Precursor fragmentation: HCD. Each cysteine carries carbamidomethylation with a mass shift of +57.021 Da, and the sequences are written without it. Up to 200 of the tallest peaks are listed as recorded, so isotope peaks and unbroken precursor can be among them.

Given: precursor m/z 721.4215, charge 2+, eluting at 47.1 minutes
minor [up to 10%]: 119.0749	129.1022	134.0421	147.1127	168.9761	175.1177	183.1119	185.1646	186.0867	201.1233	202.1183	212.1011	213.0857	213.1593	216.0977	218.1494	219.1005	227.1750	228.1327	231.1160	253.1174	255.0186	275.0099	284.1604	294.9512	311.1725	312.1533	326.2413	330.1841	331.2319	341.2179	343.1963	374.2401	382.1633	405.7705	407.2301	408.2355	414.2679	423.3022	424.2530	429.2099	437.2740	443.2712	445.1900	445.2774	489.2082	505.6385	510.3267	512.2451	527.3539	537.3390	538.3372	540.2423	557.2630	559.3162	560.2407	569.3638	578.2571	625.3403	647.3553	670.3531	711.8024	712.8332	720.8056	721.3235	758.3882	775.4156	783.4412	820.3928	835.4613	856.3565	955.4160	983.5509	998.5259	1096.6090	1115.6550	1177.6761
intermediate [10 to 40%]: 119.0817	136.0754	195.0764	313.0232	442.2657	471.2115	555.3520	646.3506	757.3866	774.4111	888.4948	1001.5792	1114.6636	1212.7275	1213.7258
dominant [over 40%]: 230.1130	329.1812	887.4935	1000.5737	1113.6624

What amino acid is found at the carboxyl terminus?
K, that is, lysine.

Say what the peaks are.
- y1 +K, 147.1127
- y2 +A, 218.1494
- y3 +I, 331.2319
- y4 +N, 445.2774
- y5 +N, 559.3162
- y6 +S, 646.3506
- y7 +Q, 774.4111
- y8 +L, 887.4935
- y9 +L, 1000.5737
- y10 +L, 1113.6624
- y11 +V, 1212.7275
- b2 +TQ, 230.1130
- b3 +V, 329.1812
- b4 +L, 442.2657
- b5 +L, 555.3520
- y1-H2O, 129.1022
- y2-NH3, 201.1233
- y7-NH3, 757.3866
- y9-NH3, 983.5509
- b2-H2O, 212.1011
- b2-NH3, 213.0857
- b3-H2O, 311.1725
- b3-NH3, 312.1533
- b4-H2O, 424.2530
- b5-H2O, 537.3390
- a2, 202.1183
- a4, 414.2679
- a5, 527.3539
- internal VL-CO, 185.1646
- internal VL, 213.1593
- internal QS, 216.0977
- internal LL, 227.1750
- internal QV, 228.1327
- internal VLL, 326.2413
- internal QVL, 341.2179
- internal SNNI, 429.2099
- b2 isotope, 231.1160
- b3 isotope, 330.1841
- b4 isotope, 443.2712
- y6 isotope, 647.3553
- y7-NH3 isotope, 758.3882
- y7 isotope, 775.4156
- y8 isotope, 888.4948
- y9 isotope, 1001.5792
- y10 isotope, 1114.6636
- y11 isotope, 1213.7258

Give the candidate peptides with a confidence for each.
TQVLLLQSNNIAK
Confidence: 99%

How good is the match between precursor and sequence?
The computed m/z is 721.4223; the error is therefore -1.1 ppm.

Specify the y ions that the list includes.
y1, y2, y3, y4, y5, y6, y7, y8, y9, y10 and y11.